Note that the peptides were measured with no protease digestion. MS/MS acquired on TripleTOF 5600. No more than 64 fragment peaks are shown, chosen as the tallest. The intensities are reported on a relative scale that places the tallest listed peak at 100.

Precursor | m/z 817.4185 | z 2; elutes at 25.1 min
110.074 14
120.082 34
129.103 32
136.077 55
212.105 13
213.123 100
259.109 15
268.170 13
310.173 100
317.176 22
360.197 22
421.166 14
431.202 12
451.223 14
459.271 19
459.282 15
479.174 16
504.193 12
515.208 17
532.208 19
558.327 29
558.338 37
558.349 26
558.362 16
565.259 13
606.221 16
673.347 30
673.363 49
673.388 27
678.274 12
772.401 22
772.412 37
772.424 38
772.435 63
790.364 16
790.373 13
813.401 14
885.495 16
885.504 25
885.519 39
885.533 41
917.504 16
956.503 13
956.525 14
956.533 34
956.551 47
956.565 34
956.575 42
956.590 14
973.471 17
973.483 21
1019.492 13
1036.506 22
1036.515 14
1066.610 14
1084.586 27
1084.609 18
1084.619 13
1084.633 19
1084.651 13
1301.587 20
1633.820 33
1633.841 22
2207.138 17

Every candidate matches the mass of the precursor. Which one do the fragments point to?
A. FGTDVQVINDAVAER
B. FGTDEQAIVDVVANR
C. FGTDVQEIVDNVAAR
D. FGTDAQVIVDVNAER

Candidate B, FGTDEQAIVDVVANR. How many b and y ions match? 1 for A, 10 for B, 1 for C and 1 for D.

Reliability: almost certain, 99%
Peak assignments: y3 +ANR (360.197), y4 +V (459.271), y5 +V (558.338), y6 +D (673.363), y7 +V (772.435), y8 +I (885.519), y9 +A (956.551), y10 +Q (1084.609), b4 (421.166), b6 +EQ (678.274), y10-H2O (1066.610), b5-H2O (532.208), p (1633.820), imm. F (120.082)